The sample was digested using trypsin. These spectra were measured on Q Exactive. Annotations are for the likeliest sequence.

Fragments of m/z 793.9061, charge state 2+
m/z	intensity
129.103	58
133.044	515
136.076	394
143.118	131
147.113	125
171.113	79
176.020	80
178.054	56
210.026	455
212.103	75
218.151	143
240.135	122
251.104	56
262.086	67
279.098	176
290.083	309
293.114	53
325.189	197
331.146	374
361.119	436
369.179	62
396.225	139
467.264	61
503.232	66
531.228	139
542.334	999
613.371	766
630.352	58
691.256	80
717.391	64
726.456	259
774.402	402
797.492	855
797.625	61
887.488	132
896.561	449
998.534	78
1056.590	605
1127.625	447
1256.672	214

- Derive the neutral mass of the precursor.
  Using (m/z − 1.00728) × 2, the mass is 1585.798 Da.

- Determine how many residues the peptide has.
  15 residues in total.

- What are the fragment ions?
  147.113 = y1 +K, 218.151 = y2 +A, 542.334 = y5 +PNL, 613.371 = y6 +A, 726.456 = y7 +I, 797.492 = y8 +A, 896.561 = y9 +V, 1056.590 = y10 +C(+57.02), 1127.625 = y11 +A, 1256.672 = y12 +E, 171.113 = b2 +GL, 331.146 = b3 +C(+57.02), 531.228 = b5 +EA, 691.256 = b6 +C(+57.02), 129.103 = y1-H2O, 143.118 = a2, 503.232 = a5, 212.103 = int PN, 262.086 = int C(+57.02)E-CO, 290.083 = int C(+57.02)E, 325.189 = int PNL, 361.119 = int C(+57.02)EA, 396.225 = int IAPN, 133.044 = C(cam) immonium

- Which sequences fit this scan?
  1. GLC(+57.02)EAC(+57.02)VAIAPNLAK | 99%

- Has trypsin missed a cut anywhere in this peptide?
  Zero missed sites.

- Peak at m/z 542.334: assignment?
  What appears at m/z 542.334 is y5, namely the last 5 residues (PNLAK), charge 1+.